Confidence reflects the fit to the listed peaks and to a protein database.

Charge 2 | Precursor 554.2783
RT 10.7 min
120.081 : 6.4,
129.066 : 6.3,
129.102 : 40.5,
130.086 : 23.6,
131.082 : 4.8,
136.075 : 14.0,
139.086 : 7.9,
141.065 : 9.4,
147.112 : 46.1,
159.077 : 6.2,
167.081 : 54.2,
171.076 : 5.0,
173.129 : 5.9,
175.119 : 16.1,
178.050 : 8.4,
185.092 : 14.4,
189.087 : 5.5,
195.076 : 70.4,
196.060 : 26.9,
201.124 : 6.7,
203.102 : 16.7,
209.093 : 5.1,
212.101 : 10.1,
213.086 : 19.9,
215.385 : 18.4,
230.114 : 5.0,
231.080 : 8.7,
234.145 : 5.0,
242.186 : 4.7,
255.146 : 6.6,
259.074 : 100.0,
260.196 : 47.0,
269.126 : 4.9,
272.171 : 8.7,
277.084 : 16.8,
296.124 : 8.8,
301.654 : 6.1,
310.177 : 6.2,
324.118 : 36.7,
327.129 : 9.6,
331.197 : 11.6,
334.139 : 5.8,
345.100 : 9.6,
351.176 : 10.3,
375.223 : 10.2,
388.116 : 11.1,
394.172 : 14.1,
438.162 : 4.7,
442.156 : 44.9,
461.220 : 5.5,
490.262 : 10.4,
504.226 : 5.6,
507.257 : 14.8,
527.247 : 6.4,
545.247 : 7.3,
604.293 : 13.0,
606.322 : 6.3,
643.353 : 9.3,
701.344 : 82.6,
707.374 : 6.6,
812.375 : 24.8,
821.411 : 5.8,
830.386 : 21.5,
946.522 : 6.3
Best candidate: GTQNTVIC[Carbamidomethyl]SK
Confidence in the match: 90%
Alternatives: none close
Formula: C44H78N14O17S
Theoretical neutral mass: 1106.5390 Da
Error: +2.7 ppm
Cleavages seen: 8 of 9
Source protein: Epithelial cell adhesion molecule (Epcam, Q99JW5)
Observed mass: 1106.542 Da
Residues the ladder does not order: G1-T2
Fragment annotation:
| m/z | ion |
|---|---|
| 129.10 | y1-H2O |
| 130.09 | y1-NH3 |
| 131.08 | a2 |
| 141.07 | b2-H2O |
| 147.11 | y1 |
| 159.08 | b2 |
| 234.15 | y2 |
| 269.13 | b3-H2O |
| 394.17 | y3 |
| 507.26 | y4 |
| 606.32 | y5 |
| 707.37 | y6 |
| 821.41 | y7 |

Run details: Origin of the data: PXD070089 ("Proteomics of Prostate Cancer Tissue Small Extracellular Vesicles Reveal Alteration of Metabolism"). Derived from Mus musculus. The sample: material: prostate tissue small extracellular vesicles; extract: ultracentrifugation with iodixanol density cushion. Digest: trypsin. Spectra were recorded on Q Exactive HF using HCD fragmentation.